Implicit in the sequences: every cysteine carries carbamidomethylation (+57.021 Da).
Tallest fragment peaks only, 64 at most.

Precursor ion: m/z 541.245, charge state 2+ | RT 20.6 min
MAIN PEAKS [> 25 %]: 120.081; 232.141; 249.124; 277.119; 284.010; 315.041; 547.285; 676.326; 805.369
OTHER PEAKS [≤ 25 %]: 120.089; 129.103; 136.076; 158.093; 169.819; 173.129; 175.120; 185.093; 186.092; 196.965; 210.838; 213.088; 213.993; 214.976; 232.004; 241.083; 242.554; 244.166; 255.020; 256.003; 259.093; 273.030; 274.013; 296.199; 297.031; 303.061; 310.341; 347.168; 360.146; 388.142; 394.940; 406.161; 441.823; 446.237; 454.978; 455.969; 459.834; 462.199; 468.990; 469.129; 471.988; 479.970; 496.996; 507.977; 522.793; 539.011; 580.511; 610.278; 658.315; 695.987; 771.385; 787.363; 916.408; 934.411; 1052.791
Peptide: FEEQ[Deamidated]TVDGR
ID confidence: very high, 99%
Molecular formula: C45H68N12O19
Share of listed intensity explained: 66%
Species: Homo sapiens
Residues the ladder does not order: none
Fragment assignments: 175.120: y1+, 232.141: y2+, 347.168: y3+, 446.237: y4+, 547.285: y5+, 676.326: y6+, 805.369: y7+, 934.411: y8+, 277.119: b2+, 406.161: b3+, 158.093: y1-NH3+, 658.315: y6-H2O+, 787.363: y7-H2O+, 916.408: y8-H2O+, 249.124: a2+, 241.083: int. EE-H2O, 259.093: int. EE, 120.081: imm. F

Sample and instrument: Derived from Homo sapiens. Fragmented by HCD.